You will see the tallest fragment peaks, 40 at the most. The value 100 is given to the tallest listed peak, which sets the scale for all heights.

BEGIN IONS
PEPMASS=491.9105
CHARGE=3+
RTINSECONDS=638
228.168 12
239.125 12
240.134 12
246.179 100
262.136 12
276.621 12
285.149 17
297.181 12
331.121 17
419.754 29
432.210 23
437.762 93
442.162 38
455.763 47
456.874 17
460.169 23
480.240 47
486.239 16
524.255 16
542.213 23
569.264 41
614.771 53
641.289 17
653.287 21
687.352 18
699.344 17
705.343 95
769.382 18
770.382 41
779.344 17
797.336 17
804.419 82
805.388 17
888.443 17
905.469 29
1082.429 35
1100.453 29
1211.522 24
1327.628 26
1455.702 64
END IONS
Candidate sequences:
#1 KESSHTVESQDVK, probability 99%
Modifications: none
Elemental formula: C60H100N18O25
Error: -0.7 ppm
Share of listed intensity explained: 47%
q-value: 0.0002
Order not shown by the fragments: K1-S4, E8-D11
Assigned peaks: 240.134 = b2-H2O, 246.179 = y2, 276.621 = b5-NH3++, 432.210 = b4, 460.169 = internal ESQD, 486.239 = precursor-NH3+++, 569.264 = b5, 614.771 = b11++, 653.287 = b6-NH3, 705.343 = y6, 769.382 = b7, 804.419 = y7, 888.443 = y8-NH3, 905.469 = y8, 1211.522 = b11-NH3, 1327.628 = b12

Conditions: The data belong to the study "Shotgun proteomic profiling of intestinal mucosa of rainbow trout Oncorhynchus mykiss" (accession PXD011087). The sample was sourced from Oncorhynchus mykiss. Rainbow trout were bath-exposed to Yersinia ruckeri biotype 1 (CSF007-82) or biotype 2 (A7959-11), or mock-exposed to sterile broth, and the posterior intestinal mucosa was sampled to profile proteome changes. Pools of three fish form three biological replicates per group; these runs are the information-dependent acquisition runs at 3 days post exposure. Recorded for this sample: material: posterior intestinal mucosa; treatment: Yersinia ruckeri biotype 1 (CSF007-82) bath exposure; time: 3 days post exposure; extract: FASP tryptic digest. Digest: trypsin. Instrument for these spectra: TripleTOF 5600.